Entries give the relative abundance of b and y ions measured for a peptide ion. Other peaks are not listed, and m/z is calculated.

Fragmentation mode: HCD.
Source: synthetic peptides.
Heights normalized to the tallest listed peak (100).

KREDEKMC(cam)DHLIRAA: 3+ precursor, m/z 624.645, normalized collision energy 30
(161.092, 11%) [y2] (285.203, 8%) [b2]
(317.193, 30%) [y3] (340.714, 83%) [y6²⁺]
(393.709, 26%) [b6²⁺] (398.227, 9%) [y7²⁺]
(430.277, 83%) [y4] (459.229, 52%) [b7²⁺]
(478.243, 35%) [y8²⁺] (529.273, 71%) [b4]
(539.244, 30%) [b8²⁺] (543.361, 85%) [y5]
(543.763, 41%) [y9²⁺] (596.758, 88%) [b9²⁺]
(607.810, 23%) [y10²⁺] (658.315, 26%) [b5]
(665.287, 80%) [b10²⁺] (672.332, 56%) [y11²⁺]
(680.420, 100%) [y6] (721.829, 68%) [b11²⁺]
(729.845, 8%) [y12²⁺] (778.371, 38%) [b12²⁺]
(786.410, 32%) [b6] (794.366, 21%) [y13²⁺]
(795.447, 36%) [y7] (891.941, 9%) [b14²⁺]
(917.451, 17%) [b7] (955.478, 32%) [y8]
(1086.518, 14%) [y9] (1192.509, 15%) [b9]

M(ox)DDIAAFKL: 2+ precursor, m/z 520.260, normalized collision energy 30
(132.102, 48%) [y1] (260.197, 100%) [y2]
(263.070, 63%) [b2] (378.097, 88%) [b3]
(407.265, 41%) [y3] (478.302, 50%) [y4]
(491.181, 18%) [b4] (549.340, 99%) [y5]
(562.218, 17%) [b5] (633.255, 19%) [b6]
(662.424, 40%) [y6] (777.451, 39%) [y7]
(892.477, 24%) [y8]

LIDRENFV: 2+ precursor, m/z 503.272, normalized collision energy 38
(118.086, 43%) [y1] (227.175, 9%) [b2]
(265.155, 11%) [y2] (498.303, 13%) [b4]
(627.346, 15%) [b5] (664.341, 21%) [y5]
(741.389, 97%) [b6] (779.368, 100%) [y6]
(888.457, 8%) [b7] (892.452, 43%) [y7]

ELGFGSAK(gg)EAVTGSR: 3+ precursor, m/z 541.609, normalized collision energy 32
(175.119, 7%) [y1] (210.614, 3%) [y4²⁺]
(243.134, 8%) [b2] (260.148, 1%) [y5²⁺]
(262.151, 4%) [y2] (300.155, 5%) [b3]
(319.172, 31%) [y3] (420.220, 100%) [y4]
(481.257, 12%) [y8²⁺] (516.775, 8%) [y9²⁺]
(519.289, 52%) [y5] (560.291, 8%) [y10²⁺]
(588.802, 14%) [y11²⁺] (590.326, 52%) [y6]
(662.336, 12%) [y12²⁺] (690.847, 12%) [y13²⁺]
(719.368, 56%) [y7] (747.389, 2%) [y14²⁺]
(904.452, 2%) [b8] (961.506, 14%) [y8]
(1032.543, 6%) [y9] (1104.532, 1%) [b10]
(1119.575, 2%) [y10] (1176.597, 4%) [y11]

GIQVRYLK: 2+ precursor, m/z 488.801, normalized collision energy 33
(147.113, 39%) [y1] (171.113, 24%) [b2]
(260.197, 9%) [y2] (277.674, 3%) [b5²⁺]
(299.171, 16%) [b3] (359.206, 2%) [b6²⁺]
(398.240, 2%) [b4] (403.748, 34%) [y6²⁺]
(423.260, 6%) [y3] (460.290, 11%) [y7²⁺]
(554.341, 24%) [b5] (579.361, 21%) [y4]
(678.430, 52%) [y5] (717.404, 22%) [b6]
(806.488, 100%) [y6] (830.488, 19%) [b7]

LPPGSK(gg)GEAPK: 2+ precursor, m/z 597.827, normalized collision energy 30
(211.144, 16%) [b2] (244.166, 7%) [y2]
(315.203, 2%) [y3] (492.759, 24%) [y9²⁺]
(501.267, 1%) [y5] (541.285, 100%) [y10²⁺]
(830.437, 1%) [y7] (887.458, 5%) [y8]
(951.489, 2%) [b9] (984.511, 69%) [y9]
(1081.564, 1%) [y10]

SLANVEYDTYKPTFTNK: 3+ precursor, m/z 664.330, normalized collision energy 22
(201.123, 58%) [b2] (272.160, 15%) [b3]
(386.203, 7%) [b4] (485.272, 6%) [b5]
(550.293, 2%) [y9²⁺] (607.806, 3%) [y10²⁺]
(689.338, 13%) [y11²⁺] (707.372, 6%) [y6]
(753.859, 45%) [y12²⁺] (803.393, 21%) [y13²⁺]
(860.415, 37%) [y14²⁺] (895.933, 100%) [y15²⁺]

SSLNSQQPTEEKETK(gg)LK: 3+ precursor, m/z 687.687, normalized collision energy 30
(147.113, 7%) [y1] (175.071, 25%) [b2]
(260.197, 5%) [y2] (402.198, 6%) [b4]
(430.764, 3%) [y6²⁺] (489.230, 5%) [b5]
(495.285, 7%) [y7²⁺] (502.335, 4%) [y3]
(559.806, 5%) [y8²⁺] (603.382, 6%) [y4]
(610.330, 6%) [y9²⁺] (658.856, 100%) [y10²⁺]
(722.886, 16%) [y11²⁺] (732.425, 13%) [y5]
(786.915, 17%) [y12²⁺] (830.431, 76%) [y13²⁺]
(860.520, 7%) [y6] (887.453, 96%) [y14²⁺]
(943.995, 21%) [y15²⁺] (989.563, 9%) [y7]
(1118.605, 4%) [y8] (1316.706, 37%) [y10]

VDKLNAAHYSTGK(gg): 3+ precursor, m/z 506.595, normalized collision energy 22
(215.103, 9%) [b2] (261.156, 19%) [y1]
(318.177, 8%) [y2] (321.184, 1%) [b6²⁺]
(343.198, 4%) [b3] (403.693, 3%) [y6²⁺]
(419.225, 2%) [y3] (425.233, 18%) [b8²⁺]
(456.282, 4%) [b4] (474.730, 2%) [y8²⁺]
(506.257, 100%) [y4] (531.752, 8%) [y9²⁺]
(550.280, 5%) [b10²⁺] (570.325, 1%) [b5]
(588.294, 13%) [y10²⁺] (600.804, 7%) [b11²⁺]
(629.315, 27%) [b12²⁺] (641.362, 2%) [b6]
(652.341, 17%) [y11²⁺] (669.320, 9%) [y5]
(709.855, 11%) [y12²⁺] (712.399, 5%) [b7]
(806.379, 2%) [y6] (849.458, 2%) [b8]
(948.453, 2%) [y8]

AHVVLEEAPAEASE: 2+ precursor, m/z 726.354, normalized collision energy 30
(148.060, 25%) [y1] (209.103, 12%) [b2]
(235.092, 62%) [y2] (306.130, 12%) [y3]
(308.172, 23%) [b3] (389.708, 2%) [b7²⁺]
(407.240, 17%) [b4] (425.227, 6%) [b8²⁺]
(435.172, 4%) [y4] (473.753, 10%) [b9²⁺]
(506.209, 2%) [y5] (509.272, 8%) [b10²⁺]
(520.324, 18%) [b5] (573.793, 13%) [b11²⁺]
(603.262, 33%) [y6] (609.312, 7%) [b12²⁺]
(649.367, 19%) [b6] (674.299, 4%) [y7]
(778.409, 32%) [b7] (849.446, 100%) [b8]
(946.499, 4%) [b9] (1017.536, 14%) [b10]
(1146.579, 15%) [b11] (1217.616, 12%) [b12]

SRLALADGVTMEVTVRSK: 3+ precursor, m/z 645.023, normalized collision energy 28
(147.113, 4%) [y1] (234.145, 3%) [y2]
(295.685, 3%) [y5²⁺] (345.219, 14%) [y6²⁺]
(364.208, 3%) [b7²⁺] (390.246, 12%) [y3]
(392.719, 14%) [b8²⁺] (409.740, 9%) [y7²⁺]
(428.262, 22%) [b4] (442.253, 15%) [b9²⁺]
(475.260, 34%) [y8²⁺] (489.314, 21%) [y4]
(492.777, 60%) [b10²⁺] (525.784, 58%) [y9²⁺]
(541.346, 15%) [b5] (558.298, 3%) [b11²⁺]
(590.362, 81%) [y5] (603.829, 15%) [y11²⁺]
(612.383, 15%) [b6] (622.819, 12%) [b12²⁺]
(689.430, 89%) [y6] (696.861, 4%) [y13²⁺]
(727.410, 33%) [b7] (784.431, 98%) [b8]
(788.922, 3%) [y15²⁺] (818.473, 100%) [y7]
(845.464, 4%) [y16²⁺] (850.462, 11%) [b16²⁺]
(883.500, 92%) [b9] (893.978, 4%) [b17²⁺]
(949.514, 64%) [y8] (984.547, 58%) [b10]
(1050.561, 64%) [y9] (1115.588, 15%) [b11]
(1244.630, 17%) [b12]

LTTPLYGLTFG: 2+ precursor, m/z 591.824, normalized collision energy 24
(215.139, 16%) [b2] (223.108, 100%) [y2]
(324.155, 38%) [y3] (437.239, 8%) [y4]
(494.261, 21%) [y5] (526.324, 17%) [b5]
(657.324, 23%) [y6] (689.387, 22%) [b6]
(746.408, 10%) [b7] (859.492, 21%) [b8]
(867.461, 17%) [y8] (960.540, 33%) [b9]

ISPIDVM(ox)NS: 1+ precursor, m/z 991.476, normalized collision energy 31
(201.123, 5%) [b2] (220.093, 8%) [y2]
(298.176, 19%) [b3] (367.128, 63%) [y3]
(466.197, 21%) [y4] (526.287, 21%) [b5]
(581.224, 7%) [y5] (625.356, 34%) [b6]
(772.391, 13%) [b7] (791.360, 100%) [y7]
(878.392, 8%) [y8]

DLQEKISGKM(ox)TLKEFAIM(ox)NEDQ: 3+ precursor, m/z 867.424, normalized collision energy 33
(147.076, 100%) [y1] (229.118, 54%) [b2]
(262.103, 63%) [y2] (357.177, 66%) [b3]
(486.219, 43%) [b4] (505.189, 8%) [y4]
(614.314, 11%) [b5] (652.224, 8%) [y5]
(727.398, 43%) [b6] (744.908, 6%) [b13²⁺]
(809.429, 7%) [b14²⁺] (814.430, 22%) [b7]
(882.964, 5%) [b15²⁺] (918.482, 20%) [b16²⁺]
(975.024, 9%) [b17²⁺] (999.547, 12%) [b9]
(1360.714, 5%) [b12]